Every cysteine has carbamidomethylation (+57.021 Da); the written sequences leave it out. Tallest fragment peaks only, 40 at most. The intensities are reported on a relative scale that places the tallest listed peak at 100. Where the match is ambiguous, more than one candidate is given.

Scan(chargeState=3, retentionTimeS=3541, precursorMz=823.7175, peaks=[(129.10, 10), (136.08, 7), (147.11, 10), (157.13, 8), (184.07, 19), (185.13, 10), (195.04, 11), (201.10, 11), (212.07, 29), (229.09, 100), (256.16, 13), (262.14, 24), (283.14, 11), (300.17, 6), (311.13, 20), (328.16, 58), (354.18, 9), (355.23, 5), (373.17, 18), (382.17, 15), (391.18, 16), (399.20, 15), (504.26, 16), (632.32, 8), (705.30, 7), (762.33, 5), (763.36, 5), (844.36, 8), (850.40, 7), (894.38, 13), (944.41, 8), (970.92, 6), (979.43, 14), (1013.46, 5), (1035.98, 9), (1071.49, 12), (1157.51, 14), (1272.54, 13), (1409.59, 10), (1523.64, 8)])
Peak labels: 129.10 y1-H2O | 136.08 immonium Y | 147.11 y1 | 157.13 int(AI-CO) | 185.13 int(AI) | 201.10 a2 | 212.07 b2-NH3 | 229.09 b2 | 256.16 int(AIA) | 262.14 y2 | 300.17 a3 | 311.13 b3-NH3 | 328.16 b3 | 355.23 int(VAIA) | 373.17 y3-H2O | 382.17 b4-NH3 | 391.18 y3 | 399.20 b4 | 504.26 y4 | 632.32 y5 | 705.30 y12²⁺ | 762.33 y13²⁺ | 763.36 y6 | 850.40 y7 | 894.38 y15²⁺ | 970.92 y17-NH3²⁺ | 979.43 y17²⁺ | 1013.46 y8 | 1035.98 y18²⁺ | 1071.49 y19²⁺ | 1157.51 y10 | 1272.54 y11 | 1409.59 y12 | 1523.64 y13
Peptide matches:
1. NNVAIAVTYNHDGSYSMQIEDK (99%)
Chemical formula: C105H161N29O38S
Theoretical neutral mass: 2468.1278 Da
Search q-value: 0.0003
Protein match: Methylcrotonoyl-CoA carboxylase subunit alpha, mitochondrial (MCCC1, Q96RQ3)
Location: 560-581
Organism: Homo sapiens
Neutral mass: 2468.131 Da
Order not shown by the fragments: A6-V7, T8-Y9, G13-S14

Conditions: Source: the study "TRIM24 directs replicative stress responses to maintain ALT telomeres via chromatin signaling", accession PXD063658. The sample is from Homo sapiens. The study develops BLOCK-ID, a proximity-biotinylation proteomic method to identify proteins at stressed replication forks, and uses BioID of TRIM24 to study its role in ALT telomere maintenance in human cells. Biotinylated proteins are captured on streptavidin beads and identified by LC-MS/MS. Sample details: material: cells; extract: streptavidin pull-down of biotinylated proteins. Digestion of the proteins employed trypsin. Precursors were fragmented using HCD; instrument: Orbitrap Fusion Lumos.